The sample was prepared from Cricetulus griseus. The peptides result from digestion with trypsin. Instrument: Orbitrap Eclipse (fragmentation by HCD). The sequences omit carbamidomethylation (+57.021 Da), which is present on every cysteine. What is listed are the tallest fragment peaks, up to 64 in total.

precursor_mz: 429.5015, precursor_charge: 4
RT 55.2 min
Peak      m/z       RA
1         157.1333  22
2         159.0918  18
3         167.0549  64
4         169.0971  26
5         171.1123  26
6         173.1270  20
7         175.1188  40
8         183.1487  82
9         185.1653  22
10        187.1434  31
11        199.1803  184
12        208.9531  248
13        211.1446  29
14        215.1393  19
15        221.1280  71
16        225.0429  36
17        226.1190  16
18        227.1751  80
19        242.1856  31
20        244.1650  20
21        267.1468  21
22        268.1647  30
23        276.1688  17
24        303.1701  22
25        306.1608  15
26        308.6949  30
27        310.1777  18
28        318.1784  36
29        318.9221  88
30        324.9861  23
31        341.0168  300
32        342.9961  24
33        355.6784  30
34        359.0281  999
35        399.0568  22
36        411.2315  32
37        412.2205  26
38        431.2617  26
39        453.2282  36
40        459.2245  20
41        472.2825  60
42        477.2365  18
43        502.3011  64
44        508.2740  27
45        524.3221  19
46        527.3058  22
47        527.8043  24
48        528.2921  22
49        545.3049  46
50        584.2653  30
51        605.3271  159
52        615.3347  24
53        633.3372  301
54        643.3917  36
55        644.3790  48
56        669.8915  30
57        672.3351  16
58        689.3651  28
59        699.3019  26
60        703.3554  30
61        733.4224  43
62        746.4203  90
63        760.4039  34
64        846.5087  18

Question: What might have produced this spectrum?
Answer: TFKPAVQPLKPPTYK
Probability: 99%
Could also be: none in contention

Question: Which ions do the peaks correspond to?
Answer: 221.13 [a2], 303.17 [y5^2], 310.18 [y2], 411.23 [y3], 472.28 [y8^2], 508.27 [y4], 527.31 [b5-H2O], 527.80 [y9-NH3^2], 528.29 [b5-NH3], 545.30 [b5], 605.33 [y5], 644.38 [b6], 669.89 [y12^2], 733.42 [y6], 846.51 [y7]
Apparently also in the isolation window: ILMAINGK (2+, m/z 430.26): 227.18 [b2], 318.18 [y3], 431.26 [y4], 502.30 [y5], 633.34 [y6], 746.42 [y7]